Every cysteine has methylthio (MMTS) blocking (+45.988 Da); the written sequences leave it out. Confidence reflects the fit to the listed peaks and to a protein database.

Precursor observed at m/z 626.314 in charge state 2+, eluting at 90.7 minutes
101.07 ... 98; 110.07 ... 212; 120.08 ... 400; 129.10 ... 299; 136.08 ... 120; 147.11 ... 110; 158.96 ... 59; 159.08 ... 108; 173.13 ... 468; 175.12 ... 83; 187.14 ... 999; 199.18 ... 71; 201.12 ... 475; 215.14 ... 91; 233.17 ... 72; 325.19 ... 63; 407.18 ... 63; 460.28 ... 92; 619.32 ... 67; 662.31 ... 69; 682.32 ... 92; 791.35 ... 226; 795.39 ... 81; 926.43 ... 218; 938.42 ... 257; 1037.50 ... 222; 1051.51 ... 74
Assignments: 175.12 [y1], 662.31 [y5], 791.35 [y6], 938.42 [y7], 1051.51 [y8], 201.12 [b2], 173.13 [a2], 101.07 [Q immonium], 120.08 [F immonium]
First choice: SLLFETEEQR
Match probability: 0.99
Molecular formula: C54H86N14O20
Calculated mass: 1250.6143 Da
Matched intensity: 41%
Bonds covered: 5 of 9
Protein: U6 snRNA phosphodiesterase 1 (USB1, Q12208)
Position in protein: 139-148
Organism: Saccharomyces cerevisiae
Precursor neutral mass: 1250.613 Da
Residues the ladder does not order: S1-L2, T6-Q9

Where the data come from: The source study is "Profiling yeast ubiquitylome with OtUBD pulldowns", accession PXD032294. The sample material stems from Saccharomyces cerevisiae. Sample conditions: material: whole cell lysate, affinity pulldown eluate; medium: YPD; time: mid-exponential phase. enzyme=trypsin. What were the spectra measured on? Q Exactive.